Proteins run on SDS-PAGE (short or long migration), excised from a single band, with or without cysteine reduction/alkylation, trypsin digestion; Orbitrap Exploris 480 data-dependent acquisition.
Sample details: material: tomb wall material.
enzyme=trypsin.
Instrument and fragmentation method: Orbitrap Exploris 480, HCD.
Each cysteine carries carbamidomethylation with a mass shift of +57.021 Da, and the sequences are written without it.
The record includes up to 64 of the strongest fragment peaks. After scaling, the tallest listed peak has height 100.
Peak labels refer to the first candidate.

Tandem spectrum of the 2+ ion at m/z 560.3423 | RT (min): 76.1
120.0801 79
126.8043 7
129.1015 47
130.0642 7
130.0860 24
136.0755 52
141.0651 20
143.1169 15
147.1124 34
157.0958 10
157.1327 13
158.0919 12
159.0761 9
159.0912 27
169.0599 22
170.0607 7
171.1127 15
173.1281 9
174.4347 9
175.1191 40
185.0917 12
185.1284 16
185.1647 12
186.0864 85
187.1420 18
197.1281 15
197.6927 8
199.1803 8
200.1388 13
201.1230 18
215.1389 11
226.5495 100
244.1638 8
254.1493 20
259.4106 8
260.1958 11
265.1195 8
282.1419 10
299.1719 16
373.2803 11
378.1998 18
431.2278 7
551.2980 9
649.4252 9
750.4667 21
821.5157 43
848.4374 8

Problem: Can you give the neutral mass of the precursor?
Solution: The neutral mass is 1118.670 Da, from (m/z − 1.00728) × 2.

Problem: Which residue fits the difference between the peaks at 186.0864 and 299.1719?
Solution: The separation is 113.0855, consistent with leucine or isoleucine (L/I) at residue mass 113.0841.

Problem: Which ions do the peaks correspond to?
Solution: b2 = 186.0864 | immonium Y = 136.0755 | y1-H2O = 129.1015 | y7 = 821.5157 | y1 = 147.1124 | y1-NH3 = 130.0860 | b2-NH3 = 169.0599 | y6 = 750.4667 | internal-TYL = 378.1998 | b3 = 299.1719 | a2 = 158.0919 | y3 = 373.2803 | y2 = 260.1958 | b3-NH3 = 282.1419 | y5 = 649.4252

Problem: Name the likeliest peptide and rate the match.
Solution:
#1 ANIATYLLLK (prob. 0.99)

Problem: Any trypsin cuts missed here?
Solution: Zero missed sites.

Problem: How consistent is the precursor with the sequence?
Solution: With a calculated m/z of 560.3422, the error comes to +0.1 ppm.